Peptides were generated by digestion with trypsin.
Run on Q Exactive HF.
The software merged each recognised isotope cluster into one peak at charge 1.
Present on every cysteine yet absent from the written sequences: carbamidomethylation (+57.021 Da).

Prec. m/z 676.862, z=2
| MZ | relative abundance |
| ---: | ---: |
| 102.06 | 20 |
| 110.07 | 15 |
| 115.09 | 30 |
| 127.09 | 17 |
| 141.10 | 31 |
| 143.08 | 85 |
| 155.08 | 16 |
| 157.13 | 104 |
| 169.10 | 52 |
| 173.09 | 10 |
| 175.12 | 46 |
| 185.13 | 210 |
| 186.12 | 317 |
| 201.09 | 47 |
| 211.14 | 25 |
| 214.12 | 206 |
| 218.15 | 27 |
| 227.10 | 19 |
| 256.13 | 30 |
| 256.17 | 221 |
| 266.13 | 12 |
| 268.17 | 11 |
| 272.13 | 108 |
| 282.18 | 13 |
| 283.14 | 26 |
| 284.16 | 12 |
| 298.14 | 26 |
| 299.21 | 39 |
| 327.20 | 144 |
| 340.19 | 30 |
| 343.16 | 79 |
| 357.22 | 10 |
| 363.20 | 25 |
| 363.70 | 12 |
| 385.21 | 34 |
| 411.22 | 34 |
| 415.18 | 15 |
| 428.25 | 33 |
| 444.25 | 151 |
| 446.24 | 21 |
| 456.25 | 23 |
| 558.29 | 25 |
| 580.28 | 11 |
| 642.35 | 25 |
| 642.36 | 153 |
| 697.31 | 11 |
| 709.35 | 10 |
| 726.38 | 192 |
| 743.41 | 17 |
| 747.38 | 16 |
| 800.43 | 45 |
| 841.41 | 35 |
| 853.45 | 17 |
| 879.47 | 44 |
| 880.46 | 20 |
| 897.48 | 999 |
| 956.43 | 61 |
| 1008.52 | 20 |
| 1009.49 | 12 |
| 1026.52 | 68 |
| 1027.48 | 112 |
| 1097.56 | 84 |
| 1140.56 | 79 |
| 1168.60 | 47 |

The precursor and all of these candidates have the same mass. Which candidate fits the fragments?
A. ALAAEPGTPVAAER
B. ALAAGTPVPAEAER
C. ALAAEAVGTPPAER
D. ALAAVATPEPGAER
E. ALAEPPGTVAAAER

ALAAEPGTPVAAER, labeled A. The matched b and y ions number 13 for A, 7 for B, 9 for C, 7 for D and 7 for E.

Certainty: 99%
Explained peaks: 897.48: y9; 256.17: b3; 185.13: b2; 726.38: y7-NH3; 642.36: y6; 327.20: b4; 272.13: internal AAE; 157.13: a2; 143.08: internal AA; 1097.56: y11; 1026.52: y10; 201.09: internal AE; 1168.60: y12; 175.12: y1; 800.43: y8; 879.47: y9-H2O; 299.21: a4; 385.21: internal LAAE; 428.25: a5; 256.13: internal PGT; 115.09: internal AA-CO; 298.14: internal AEP; 363.20: y7-H2O^2; 456.25: b5; 446.24: y4; 102.06: imm(E); 880.46: y9-NH3; 1008.52: y10-H2O; 227.10: internal EP; 743.41: y7; 127.09: internal PG-CO; 155.08: internal PG; 363.70: y7-NH3^2; 1009.49: y10-NH3; 268.17: internal PVA; 173.09: internal AE-CO